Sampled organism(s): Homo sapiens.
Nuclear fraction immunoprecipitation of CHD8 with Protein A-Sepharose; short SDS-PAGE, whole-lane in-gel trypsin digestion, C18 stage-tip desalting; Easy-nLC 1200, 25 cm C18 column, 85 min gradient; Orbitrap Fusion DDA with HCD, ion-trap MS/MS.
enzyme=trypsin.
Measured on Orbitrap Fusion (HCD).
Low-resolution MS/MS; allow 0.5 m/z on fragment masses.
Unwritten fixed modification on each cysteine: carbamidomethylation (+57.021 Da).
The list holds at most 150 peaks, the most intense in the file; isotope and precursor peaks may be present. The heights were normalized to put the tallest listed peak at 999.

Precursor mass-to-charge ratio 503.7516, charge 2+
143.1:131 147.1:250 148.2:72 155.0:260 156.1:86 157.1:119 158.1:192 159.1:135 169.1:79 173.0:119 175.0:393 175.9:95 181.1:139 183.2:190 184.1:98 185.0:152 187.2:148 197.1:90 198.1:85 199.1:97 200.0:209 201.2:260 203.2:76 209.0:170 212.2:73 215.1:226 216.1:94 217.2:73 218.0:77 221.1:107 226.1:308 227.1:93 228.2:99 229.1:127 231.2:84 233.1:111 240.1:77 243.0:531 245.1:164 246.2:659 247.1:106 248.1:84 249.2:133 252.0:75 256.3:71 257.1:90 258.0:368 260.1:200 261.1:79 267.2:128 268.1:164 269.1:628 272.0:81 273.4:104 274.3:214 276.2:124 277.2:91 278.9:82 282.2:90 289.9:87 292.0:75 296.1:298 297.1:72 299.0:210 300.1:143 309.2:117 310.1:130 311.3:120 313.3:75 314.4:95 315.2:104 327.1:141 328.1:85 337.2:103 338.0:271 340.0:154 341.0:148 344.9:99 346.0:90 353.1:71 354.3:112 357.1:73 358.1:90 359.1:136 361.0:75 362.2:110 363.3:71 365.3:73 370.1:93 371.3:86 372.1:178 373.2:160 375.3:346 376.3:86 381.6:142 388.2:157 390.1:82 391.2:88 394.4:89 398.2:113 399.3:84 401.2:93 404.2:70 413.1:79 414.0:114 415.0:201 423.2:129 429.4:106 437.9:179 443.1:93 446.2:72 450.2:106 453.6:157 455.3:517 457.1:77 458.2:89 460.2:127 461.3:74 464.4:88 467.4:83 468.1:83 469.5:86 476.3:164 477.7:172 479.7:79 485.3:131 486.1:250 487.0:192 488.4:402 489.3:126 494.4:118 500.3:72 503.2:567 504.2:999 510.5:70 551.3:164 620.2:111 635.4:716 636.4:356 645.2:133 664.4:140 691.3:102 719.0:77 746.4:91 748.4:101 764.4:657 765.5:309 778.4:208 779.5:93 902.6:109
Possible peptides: {"NQEFLQ[Deamidated]AR": "high, 99%"}
Calculated mass: 1005.4880 Da; Bond coverage: 6 of 7; From protein: Nestin (NES, P48681); Location: 374-381; Observed mass: 1005.489 Da; Order not shown by the fragments: N1-Q2
Assignments:
y5	635.4
y2	246.2
y6	764.4
b2	243.0
y4	488.4
y1	175.0
y5 M+1	636.4
y3	375.3
y6 M+1	765.5
b2-NH3	226.1
a2	215.1
b3	372.1
y4 M+1	489.3
y3 M+1	376.3